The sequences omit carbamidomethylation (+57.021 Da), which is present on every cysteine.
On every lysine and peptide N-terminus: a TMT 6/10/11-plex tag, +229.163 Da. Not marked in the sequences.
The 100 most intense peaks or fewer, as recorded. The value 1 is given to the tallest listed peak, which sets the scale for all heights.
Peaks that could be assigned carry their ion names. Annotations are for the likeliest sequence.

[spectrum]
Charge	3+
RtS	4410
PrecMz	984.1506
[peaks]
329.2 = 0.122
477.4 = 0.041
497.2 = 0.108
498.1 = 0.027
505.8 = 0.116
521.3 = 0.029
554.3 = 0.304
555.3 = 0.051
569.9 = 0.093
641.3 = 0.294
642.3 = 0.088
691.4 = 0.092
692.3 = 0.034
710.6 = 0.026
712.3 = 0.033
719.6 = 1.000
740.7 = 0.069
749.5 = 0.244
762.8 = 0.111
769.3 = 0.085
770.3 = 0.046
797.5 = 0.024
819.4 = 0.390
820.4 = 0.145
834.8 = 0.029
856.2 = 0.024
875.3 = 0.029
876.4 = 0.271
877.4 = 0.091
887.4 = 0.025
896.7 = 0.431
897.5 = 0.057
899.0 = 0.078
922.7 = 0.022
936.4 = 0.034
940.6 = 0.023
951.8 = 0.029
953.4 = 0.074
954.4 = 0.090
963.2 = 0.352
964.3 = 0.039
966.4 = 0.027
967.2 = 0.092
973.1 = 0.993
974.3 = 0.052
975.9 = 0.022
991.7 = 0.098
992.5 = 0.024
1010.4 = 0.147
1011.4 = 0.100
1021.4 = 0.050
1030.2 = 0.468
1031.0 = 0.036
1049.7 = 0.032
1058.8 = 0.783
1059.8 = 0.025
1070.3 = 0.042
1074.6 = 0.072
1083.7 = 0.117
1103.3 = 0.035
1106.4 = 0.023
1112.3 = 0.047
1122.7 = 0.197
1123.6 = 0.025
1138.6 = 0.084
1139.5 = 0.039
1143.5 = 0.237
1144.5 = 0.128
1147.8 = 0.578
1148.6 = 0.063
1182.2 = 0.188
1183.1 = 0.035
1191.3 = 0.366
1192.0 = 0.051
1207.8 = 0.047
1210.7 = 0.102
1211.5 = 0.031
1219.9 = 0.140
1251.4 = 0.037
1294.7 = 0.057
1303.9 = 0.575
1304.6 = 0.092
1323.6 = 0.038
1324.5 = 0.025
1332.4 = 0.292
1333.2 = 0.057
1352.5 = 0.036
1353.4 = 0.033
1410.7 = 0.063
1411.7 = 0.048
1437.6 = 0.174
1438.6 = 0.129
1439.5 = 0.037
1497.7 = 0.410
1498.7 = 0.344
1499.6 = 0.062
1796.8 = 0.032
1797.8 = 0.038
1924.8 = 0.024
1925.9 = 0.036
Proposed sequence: unassigned
Measured neutral mass: 2949.430 Da

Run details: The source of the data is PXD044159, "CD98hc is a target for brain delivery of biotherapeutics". Taxonomy: Homo sapiens. Protease used: trypsin. Which instrument and fragmentation? Orbitrap Fusion and CID. MS2 resolution: low (0.5 m/z tolerance).